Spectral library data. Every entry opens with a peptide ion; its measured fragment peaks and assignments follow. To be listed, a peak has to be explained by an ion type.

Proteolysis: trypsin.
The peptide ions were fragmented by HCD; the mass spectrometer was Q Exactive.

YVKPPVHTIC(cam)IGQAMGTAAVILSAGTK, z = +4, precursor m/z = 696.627
201.1226 7 int(LS)
213.1586 8 int(VI)
235.1434 12 a2
263.1379 10 b2
305.1807 11 y3
376.2183 14 y4
391.2333 9 b3
463.2493 45 y5
522.2802 17 b14 3+
576.3324 57 y6
584.9650 7 b16 3+
598.3188 12 b10 2+
618.6503 7 b17 3+
654.8574 13 b11 2+
683.3697 16 b12 2+
689.4162 87 y7
747.3969 42 b13 2+
773.9099 7 b14-H2O 2+
782.9155 100 b14 2+
788.4856 55 y8
848.4390 15 b15 2+
859.5219 58 y9
876.9485 16 b16 2+
918.4709 23 b17-H2O 2+
927.4763 9 b17 2+
930.5605 20 y10
962.9845 8 b18 2+
998.5052 21 b19 2+
1048.0419 9 b20 2+
1070.6212 7 y12-H2O
1088.6287 20 y12
1104.5790 8 b21 2+
Assignment confidence: 0.99

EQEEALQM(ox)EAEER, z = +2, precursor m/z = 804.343
175.1183 30 y1
240.0966 82 b2-H2O
241.0798 21 b2-NH3
258.1074 31 b2
259.0907 26 int(EE)
304.1600 32 y2
312.1194 14 int(EEA-H2O)
330.1284 36 int(EEA)
369.1385 52 b3-H2O
387.1501 14 b3
433.2016 28 y3
498.1803 44 b4-H2O
504.2391 32 y4
511.2327 9 y8 2+
569.2178 47 b5-H2O
587.2260 13 b5
633.2802 35 y5
682.2968 10 b6-H2O
700.3067 11 b6
716.3206 15 y6-CH4SO
780.3144 65 y6
844.3767 30 y7-CH4SO
890.3596 11 y7-H2O
891.3495 20 y7-NH3
908.3727 100 y7
957.4582 22 y8-CH4SO
1021.4567 73 y8
1028.4904 18 y9-CH4SO
1092.4938 63 y9
1157.5327 12 y10-CH4SO
1221.5330 33 y10
1286.5775 13 y11-CH4SO
1350.5696 43 y11
Assignment confidence: 0.99

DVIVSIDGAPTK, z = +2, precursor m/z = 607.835
84.0811 7 Imm-K-NH3
86.0967 100 Imm-L/I
88.0395 13 a1
129.1019 14 y1-H2O
130.0857 7 y1-NH3
147.1122 14 y1
171.1116 6 int(PT-CO)
173.1276 4 int(SI-CO)
183.1120 11 int(SI-H2O)
185.1639 24 int(VI-CO)
187.1069 61 a2
199.1071 5 int(PT)
201.1228 5 int(SI)
213.1587 14 int(VI)
215.1017 78 b2
300.1899 7 a3
327.2010 6 y3-H2O
328.1848 55 b3
345.2118 51 y3
427.2540 7 b4
473.2700 23 y5
496.2738 4 b5-H2O
588.2958 19 y6
701.3799 15 y7
788.4108 86 y8
887.4803 60 y9
1000.5649 22 y10
Assignment confidence: 0.99